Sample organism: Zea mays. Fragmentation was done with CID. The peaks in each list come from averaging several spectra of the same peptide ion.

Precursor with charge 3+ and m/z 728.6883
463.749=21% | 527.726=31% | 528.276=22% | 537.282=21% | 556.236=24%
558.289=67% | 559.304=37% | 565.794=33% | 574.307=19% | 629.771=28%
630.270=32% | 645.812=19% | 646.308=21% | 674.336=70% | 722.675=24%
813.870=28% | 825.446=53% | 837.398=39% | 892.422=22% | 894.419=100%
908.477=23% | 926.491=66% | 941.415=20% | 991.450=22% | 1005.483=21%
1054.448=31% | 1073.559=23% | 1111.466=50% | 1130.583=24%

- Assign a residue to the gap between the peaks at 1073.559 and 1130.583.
  Observed 57.024, residue mass 57.021, matched to glycine (G).

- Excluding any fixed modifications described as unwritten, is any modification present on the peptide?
  Yes. Present: carbamidomethylation on C12.

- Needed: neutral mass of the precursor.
  2183.043 Da, where the mass equals 3 times (m/z − 1.00728).

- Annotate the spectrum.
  {"674.336": "y6+", "837.398": "y7+", "894.419": "y8+", "1054.448": "y9+", "527.726": "y9++", "1111.466": "y10+", "556.236": "y10++", "629.771": "y11++", "813.870": "y15++", "1005.483": "y18++", "558.289": "b5+", "825.446": "b8+", "926.491": "b9+", "463.749": "b9++", "1073.559": "b10+", "537.282": "b10++", "1130.583": "b11+", "565.794": "b11++", "645.812": "b12++", "941.415": "b17++", "908.477": "b9-H2O+", "528.276": "b10-H2O++", "722.675": "precursor-H2O+++", "630.270": "y11++ 13C", "646.308": "b12++ 13C"}

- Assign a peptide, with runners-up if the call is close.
  1. SSNIRPGLTFGC[+57.0215]GYDQQVGK - 99%